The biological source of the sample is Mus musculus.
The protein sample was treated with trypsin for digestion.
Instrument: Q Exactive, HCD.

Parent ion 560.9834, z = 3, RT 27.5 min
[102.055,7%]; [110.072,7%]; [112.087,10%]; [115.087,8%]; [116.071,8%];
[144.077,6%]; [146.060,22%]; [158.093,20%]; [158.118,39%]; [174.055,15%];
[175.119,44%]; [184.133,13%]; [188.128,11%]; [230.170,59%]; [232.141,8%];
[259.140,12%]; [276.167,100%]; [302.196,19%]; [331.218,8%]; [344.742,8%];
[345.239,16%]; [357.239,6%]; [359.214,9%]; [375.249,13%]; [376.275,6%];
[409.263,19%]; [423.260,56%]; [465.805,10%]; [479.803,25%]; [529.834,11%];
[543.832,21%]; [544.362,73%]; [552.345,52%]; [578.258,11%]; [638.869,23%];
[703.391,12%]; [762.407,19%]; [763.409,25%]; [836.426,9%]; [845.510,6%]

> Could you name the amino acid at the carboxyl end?
Arginine, R.

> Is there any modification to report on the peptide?
Yes. To report: a TMT 6/10/11-plex tag on the N-terminus, a TMT 6/10/11-plex tag on K2 and oxidation to kynurenine on W6.

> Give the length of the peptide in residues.
A total of 9 residues.

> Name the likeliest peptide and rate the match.
[TMT6plex]-EK[TMT6plex]EIQW[Trp->Kynurenin]ETR
Probability: 0.90
Alternative assignments: none close

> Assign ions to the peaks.
- imm. E, 102.06
- imm. R-NH3, 112.09
- y1-NH3, 158.09
- y1, 175.12
- cleaved tag, 230.17
- y2-NH3, 259.14
- y2, 276.17
- a1, 331.22
- b1, 359.21
- b3 2+, 423.26
- b4 2+, 479.80
- b5 2+, 543.83
- y4-NH3, 578.26
- b6 2+, 638.87
- b7 2+, 703.39
- y6, 836.43
- b3, 845.51

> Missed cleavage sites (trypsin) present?
1; cleavage was missed after K2.